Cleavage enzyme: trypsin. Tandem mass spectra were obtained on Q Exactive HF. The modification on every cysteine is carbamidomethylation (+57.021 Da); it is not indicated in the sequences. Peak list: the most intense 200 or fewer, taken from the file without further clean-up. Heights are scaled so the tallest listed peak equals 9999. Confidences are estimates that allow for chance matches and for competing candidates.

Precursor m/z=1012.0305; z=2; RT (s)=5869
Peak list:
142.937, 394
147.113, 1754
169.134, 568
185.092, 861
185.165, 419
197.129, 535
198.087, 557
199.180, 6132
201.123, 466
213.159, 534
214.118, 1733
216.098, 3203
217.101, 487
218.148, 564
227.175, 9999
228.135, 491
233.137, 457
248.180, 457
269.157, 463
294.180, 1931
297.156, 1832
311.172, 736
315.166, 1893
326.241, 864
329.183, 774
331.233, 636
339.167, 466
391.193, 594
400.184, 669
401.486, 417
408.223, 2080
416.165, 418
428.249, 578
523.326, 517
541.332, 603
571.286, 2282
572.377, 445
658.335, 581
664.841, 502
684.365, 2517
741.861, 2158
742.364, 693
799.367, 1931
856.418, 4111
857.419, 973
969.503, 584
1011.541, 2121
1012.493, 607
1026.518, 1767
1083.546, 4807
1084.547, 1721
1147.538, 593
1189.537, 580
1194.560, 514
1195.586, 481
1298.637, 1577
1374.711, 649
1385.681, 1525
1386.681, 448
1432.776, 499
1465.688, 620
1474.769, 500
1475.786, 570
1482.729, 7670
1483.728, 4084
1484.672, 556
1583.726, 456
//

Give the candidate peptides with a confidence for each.
ILVNTPSSQGGIGDLYNFK (99%)

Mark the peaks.
147.11  y1
185.09  internal-PS
185.17  internal-LV-CO
198.09  internal-NT-H2O
199.18  a2
213.16  internal-LV
214.12  internal-VN
216.10  internal-NT
217.10  internal-NT M+1
227.18  b2
228.14  internal-GGI
294.18  y2
297.16  internal-VNT-H2O
315.17  internal-VNT
326.24  b3
391.19  y3-NH3
400.18  internal-NTPS
408.22  y3
428.25  internal-LVNT
523.33  b5-H2O
541.33  b5
571.29  y4
684.37  y5
741.86  y14^2+
742.36  y14^2+ M+1
856.42  y7
857.42  y7 M+1
969.50  y8
1026.52  y9
1083.55  y10
1084.55  y10 M+1
1194.56  y11-NH3
1298.64  y12
1385.68  y13
1386.68  y13 M+1
1465.69  y14-NH3
1482.73  y14
1483.73  y14 M+1

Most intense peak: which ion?
Identity of m/z 227.175: b2 - the first 2 residues (IL), charge 1+.